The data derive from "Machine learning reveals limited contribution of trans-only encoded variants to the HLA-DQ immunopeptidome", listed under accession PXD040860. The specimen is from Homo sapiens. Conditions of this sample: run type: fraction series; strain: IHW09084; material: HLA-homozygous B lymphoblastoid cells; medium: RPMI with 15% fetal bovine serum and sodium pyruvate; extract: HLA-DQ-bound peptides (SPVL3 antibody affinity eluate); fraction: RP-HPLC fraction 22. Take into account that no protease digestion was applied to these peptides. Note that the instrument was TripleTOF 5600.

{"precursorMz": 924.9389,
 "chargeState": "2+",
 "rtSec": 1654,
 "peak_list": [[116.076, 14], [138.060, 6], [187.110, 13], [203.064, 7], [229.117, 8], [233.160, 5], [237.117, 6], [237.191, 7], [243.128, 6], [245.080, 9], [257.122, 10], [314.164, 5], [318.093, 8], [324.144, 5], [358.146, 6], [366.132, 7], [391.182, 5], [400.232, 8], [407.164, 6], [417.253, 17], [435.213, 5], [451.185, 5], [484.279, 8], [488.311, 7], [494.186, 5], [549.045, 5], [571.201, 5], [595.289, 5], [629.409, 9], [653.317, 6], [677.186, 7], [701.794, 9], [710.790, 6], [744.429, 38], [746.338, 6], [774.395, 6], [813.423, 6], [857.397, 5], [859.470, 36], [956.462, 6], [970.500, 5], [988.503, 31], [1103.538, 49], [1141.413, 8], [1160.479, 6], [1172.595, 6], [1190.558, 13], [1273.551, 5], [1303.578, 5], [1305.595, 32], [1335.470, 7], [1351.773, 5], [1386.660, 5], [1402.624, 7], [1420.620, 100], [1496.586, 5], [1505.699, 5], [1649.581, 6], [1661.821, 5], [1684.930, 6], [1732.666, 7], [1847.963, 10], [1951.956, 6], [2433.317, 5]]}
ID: FLRVLDDEDSDDLEAP
Conf.: firm
PTMs: none
Elemental formula: C79H121N19O32
Theoretical neutral mass: 1847.8425 Da
Species: Homo sapiens
Precursor neutral mass: 1847.863 Da
Annotation:
- 187.110: y2
- 203.064: internal DS
- 229.117: internal LD
- 318.093: internal DSD
- 400.232: b3-NH3
- 417.253: b3
- 629.409: b5
- 744.429: b6
- 859.470: b7
- 970.500: b8-H2O
- 988.503: b8
- 1103.538: b9
- 1190.558: b10
- 1305.595: b11
- 1402.624: b12-H2O
- 1420.620: b12